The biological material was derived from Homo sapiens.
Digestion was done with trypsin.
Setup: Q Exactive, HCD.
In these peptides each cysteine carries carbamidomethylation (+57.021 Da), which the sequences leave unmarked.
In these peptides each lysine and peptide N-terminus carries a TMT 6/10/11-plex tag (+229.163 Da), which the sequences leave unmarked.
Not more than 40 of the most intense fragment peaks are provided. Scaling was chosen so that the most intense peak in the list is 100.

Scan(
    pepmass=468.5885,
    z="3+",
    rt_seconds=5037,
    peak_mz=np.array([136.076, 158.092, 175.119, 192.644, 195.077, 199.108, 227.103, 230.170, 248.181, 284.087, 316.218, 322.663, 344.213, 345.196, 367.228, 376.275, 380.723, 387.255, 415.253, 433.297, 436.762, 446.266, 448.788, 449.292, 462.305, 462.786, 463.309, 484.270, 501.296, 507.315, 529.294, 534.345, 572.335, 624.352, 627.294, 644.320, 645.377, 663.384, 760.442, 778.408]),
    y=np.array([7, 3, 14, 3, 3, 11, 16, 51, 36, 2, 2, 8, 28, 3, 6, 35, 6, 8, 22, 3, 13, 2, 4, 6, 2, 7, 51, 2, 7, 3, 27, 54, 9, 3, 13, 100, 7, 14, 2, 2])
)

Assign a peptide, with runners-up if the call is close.
* NANDPEASK: confident

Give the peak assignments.
internal-PE-CO at 199.108; internal-PE at 227.103; whole tag at 230.170; a1 at 316.218; b1 at 344.213; y1 at 376.275; y5²⁺ at 380.723; a2 at 387.255; b2 at 415.253; y2 at 463.309; a3 at 501.296; b3 at 529.294; y3 at 534.345; b4-NH3 at 627.294; b4 at 644.320; y4-H2O at 645.377; y4 at 663.384; y5 at 760.442

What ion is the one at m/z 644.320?
What appears at m/z 644.320 is b4, namely the first 4 residues (NAND), charge 1+.